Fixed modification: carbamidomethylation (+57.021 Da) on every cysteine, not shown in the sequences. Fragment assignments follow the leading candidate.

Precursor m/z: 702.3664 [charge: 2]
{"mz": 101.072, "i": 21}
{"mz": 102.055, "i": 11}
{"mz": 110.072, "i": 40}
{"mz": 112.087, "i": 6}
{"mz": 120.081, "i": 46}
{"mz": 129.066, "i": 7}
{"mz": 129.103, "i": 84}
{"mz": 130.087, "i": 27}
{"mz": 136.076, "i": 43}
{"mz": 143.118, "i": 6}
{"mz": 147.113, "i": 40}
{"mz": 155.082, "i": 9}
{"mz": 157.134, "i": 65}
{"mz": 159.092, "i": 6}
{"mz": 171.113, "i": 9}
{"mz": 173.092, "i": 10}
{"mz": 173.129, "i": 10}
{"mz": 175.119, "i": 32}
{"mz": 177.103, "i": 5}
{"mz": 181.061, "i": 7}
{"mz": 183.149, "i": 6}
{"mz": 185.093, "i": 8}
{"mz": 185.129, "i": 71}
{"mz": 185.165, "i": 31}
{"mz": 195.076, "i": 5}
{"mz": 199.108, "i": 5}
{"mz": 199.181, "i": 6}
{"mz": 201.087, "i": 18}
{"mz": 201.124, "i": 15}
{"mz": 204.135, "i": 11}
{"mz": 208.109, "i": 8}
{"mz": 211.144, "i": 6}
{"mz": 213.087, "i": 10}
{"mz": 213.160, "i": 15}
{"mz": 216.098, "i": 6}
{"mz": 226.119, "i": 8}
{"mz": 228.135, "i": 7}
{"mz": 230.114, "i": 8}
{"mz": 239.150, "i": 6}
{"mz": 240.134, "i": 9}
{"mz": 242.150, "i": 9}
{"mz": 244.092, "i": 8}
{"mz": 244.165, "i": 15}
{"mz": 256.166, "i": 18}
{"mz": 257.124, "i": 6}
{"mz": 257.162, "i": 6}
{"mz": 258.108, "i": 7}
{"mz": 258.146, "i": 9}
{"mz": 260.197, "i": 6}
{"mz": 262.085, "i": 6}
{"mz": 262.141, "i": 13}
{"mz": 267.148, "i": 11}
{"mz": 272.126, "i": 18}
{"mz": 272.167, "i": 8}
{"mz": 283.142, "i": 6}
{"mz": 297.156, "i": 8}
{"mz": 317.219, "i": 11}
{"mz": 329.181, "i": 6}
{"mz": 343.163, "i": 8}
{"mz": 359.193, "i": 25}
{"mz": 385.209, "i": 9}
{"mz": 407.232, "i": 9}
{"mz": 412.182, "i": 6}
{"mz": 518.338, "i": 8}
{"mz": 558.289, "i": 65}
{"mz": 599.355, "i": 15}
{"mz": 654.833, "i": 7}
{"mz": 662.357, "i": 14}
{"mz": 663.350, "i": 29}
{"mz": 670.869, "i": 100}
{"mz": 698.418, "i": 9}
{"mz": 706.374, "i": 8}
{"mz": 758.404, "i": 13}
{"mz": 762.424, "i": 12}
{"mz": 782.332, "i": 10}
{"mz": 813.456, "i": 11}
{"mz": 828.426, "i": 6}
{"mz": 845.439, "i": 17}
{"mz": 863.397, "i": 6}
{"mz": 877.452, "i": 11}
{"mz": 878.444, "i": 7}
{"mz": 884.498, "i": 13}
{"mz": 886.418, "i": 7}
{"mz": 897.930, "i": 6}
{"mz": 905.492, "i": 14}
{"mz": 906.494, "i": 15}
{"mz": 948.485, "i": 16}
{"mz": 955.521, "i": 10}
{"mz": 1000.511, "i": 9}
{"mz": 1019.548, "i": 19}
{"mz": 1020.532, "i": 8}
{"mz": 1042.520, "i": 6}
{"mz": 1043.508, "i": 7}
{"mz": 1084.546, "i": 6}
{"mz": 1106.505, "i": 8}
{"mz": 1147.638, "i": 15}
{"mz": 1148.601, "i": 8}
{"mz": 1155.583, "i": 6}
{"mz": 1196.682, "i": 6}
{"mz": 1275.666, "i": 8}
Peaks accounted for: {"101.07": "Imm-Q", "102.06": "Imm-E", "129.10": "y1-H2O", "130.09": "y1-NH3", "147.11": "y1", "157.13": "a2", "185.13": "b2", "228.14": "internal-VGA", "256.17": "b3", "257.12": "internal-GAQ", "258.11": "internal-AAD", "260.20": "y2", "272.13": "internal-AEA", "343.16": "internal-AEAA", "385.21": "b4", "407.23": "y3", "599.36": "y6-CH4SO", "663.35": "y6", "698.42": "y7-CH4SO", "762.42": "y7", "877.45": "y8", "948.49": "y9", "955.52": "y10-CH4SO"}
Suggested sequence: ALAEAADVGAQM(ox)IK
Probability: 99%
Mods: oxidation on M12 | Elemental formula: C59H102N16O21S | Precursor error: +4.0 ppm | Bond coverage: 10 of 13 | Protein match: Speckle targeted PIP5K1A-regulated poly(A) polymerase (TUT1, Q9H6E5) | Taxon: Homo sapiens | Measured neutral mass: 1402.718 Da

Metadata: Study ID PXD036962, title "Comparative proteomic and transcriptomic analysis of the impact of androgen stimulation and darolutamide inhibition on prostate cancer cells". Source organism: Homo sapiens. Androgen-sensitive VCaP prostate cancer cells were stimulated with the synthetic androgen R1881 and treated with the AR antagonist darolutamide, and profiled by label-free proteomics at two time points. The study compares protein responses with transcript responses to androgen stimulation and AR inhibition. Sample details: strain: VCaP; material: prostate cancer cell line. For digestion, trypsin was used. Instrument: Q Exactive Plus, HCD.